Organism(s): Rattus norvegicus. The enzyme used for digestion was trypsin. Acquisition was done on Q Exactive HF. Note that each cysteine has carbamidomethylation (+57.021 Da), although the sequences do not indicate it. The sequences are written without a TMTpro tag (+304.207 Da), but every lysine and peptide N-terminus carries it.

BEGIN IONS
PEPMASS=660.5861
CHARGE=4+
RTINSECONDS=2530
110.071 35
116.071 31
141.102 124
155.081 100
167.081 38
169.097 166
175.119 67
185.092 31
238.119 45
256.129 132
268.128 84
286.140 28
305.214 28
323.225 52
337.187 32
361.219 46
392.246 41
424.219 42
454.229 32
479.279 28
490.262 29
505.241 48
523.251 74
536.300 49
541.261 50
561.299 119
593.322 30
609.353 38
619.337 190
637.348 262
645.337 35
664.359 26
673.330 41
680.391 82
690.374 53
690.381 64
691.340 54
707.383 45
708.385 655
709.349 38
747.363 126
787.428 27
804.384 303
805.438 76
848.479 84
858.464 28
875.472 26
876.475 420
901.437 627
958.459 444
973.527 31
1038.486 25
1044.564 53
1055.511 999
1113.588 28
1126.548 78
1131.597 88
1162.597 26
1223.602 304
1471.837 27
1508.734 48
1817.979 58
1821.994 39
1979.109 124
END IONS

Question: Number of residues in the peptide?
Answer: Its length is 26 residues.

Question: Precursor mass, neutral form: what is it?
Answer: 2638.315 Da [(m/z − 1.00728) × 4].

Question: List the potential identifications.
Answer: SSGTAPAPASPSTPAPGPGGEAESVR 99%

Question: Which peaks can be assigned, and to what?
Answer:
1055.51  y(11)
708.39  b(5)
901.44  y(9)
958.46  y(10)
876.48  b(7)
1223.60  y(13)
804.38  y(8)
637.35  b(4)
619.34  b(4)-18
169.10  int. AP
256.13  int. PAS
747.36  y(7)
141.10  int. AP-28
561.30  y(5)
155.08  int. PG
1131.60  b(10)
848.48  a(7)
268.13  int. PST-18
680.39  a(5)
1126.55  y(12)
805.44  b(6)
175.12  y(1)
1044.56  b(9)
690.37  b(5)-18
541.26  int. PASPST
536.30  b(3)
1508.73  y(16)
361.22  y(3)
238.12  int. PAS-18
424.22  int. PAPAS
392.25  b(1)
167.08  int. SP-18
609.35  a(4)
454.23  int. PSTPA
337.19  int. APAP
973.53  b(8)
185.09  int. SP
490.26  y(4)
286.14  int. PST
1113.59  b(10)-18
305.21  whole tag
858.46  b(7)-18
479.28  b(2)
787.43  b(6)-18
1038.49  y(11)-17

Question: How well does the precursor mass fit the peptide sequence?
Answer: A theoretical m/z of 660.5863 puts the error at -0.2 ppm.